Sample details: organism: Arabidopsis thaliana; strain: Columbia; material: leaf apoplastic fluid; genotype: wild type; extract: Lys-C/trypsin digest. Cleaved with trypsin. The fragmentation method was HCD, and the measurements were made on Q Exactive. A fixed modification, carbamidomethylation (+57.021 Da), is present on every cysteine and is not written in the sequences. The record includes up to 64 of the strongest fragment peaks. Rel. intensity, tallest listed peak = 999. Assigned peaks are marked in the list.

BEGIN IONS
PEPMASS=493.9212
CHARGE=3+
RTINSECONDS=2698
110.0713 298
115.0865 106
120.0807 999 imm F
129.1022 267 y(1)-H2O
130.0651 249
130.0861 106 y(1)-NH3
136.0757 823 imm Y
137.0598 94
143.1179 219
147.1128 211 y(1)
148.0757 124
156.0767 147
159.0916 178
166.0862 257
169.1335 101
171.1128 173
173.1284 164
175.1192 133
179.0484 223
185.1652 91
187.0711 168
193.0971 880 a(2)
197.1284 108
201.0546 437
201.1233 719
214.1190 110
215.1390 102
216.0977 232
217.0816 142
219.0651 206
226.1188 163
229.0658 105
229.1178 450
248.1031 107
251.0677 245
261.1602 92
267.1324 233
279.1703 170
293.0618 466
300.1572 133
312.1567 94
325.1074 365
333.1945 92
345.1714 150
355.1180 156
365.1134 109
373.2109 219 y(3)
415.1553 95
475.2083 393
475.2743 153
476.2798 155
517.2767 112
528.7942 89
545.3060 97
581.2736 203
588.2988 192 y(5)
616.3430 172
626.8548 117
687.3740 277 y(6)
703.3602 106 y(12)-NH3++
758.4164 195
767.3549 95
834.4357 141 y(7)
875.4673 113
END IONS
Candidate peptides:
1. GYISPQFVTNPEK (confidence 90%)
Theoretical neutral mass: 1478.7405 Da
Precursor error: +0.8 ppm
Cleavages seen: 5 of 12
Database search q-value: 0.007
Precursor neutral mass: 1478.742 Da
Order taken from the database: G1-Q6, T9-N10, P11-E12